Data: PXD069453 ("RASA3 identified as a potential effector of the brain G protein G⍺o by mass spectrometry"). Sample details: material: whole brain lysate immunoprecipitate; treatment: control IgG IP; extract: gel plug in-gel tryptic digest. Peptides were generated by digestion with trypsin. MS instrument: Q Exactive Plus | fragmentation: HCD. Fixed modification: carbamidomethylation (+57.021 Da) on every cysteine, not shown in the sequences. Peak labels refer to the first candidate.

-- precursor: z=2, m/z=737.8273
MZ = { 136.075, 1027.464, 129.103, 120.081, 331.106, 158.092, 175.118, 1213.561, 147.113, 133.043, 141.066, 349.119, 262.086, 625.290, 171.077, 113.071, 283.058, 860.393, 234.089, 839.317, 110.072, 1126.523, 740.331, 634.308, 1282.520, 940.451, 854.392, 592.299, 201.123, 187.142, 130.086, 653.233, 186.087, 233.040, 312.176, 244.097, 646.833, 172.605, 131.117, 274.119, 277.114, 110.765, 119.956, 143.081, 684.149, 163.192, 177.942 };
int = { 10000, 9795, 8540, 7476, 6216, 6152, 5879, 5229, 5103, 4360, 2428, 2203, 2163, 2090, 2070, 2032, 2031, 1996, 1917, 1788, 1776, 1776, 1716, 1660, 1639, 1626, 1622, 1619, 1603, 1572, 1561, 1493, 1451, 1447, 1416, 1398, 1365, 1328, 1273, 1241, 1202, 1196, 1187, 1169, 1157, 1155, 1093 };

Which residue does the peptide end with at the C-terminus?
Arginine, i.e. R.

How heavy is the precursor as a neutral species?
1473.640 Da, from (m/z − 1.00728) × 2.

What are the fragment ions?
175.118 (y1 +R), 625.290 (y5), 740.331 (y6 +D), 940.451 (y8 +SL), 1027.464 (y9 +S), 1126.523 (y10 +V), 1213.561 (y11 +S), 262.086 (b2 +CT), 349.119 (b3 +S), 158.092 (y1-NH3), 331.106 (b3-H2O), 1282.520 (b12-H2O), 133.043 (a1), 234.089 (a2), 201.123 (int(SL)), 120.081 (imm F)

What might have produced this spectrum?
CTSVSSLDSFESR
Confidence: high

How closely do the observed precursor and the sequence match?
The expected m/z is 737.8276, making the error -0.4 ppm.

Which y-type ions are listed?
y1, y5, y6, y8, y9, y10 and y11.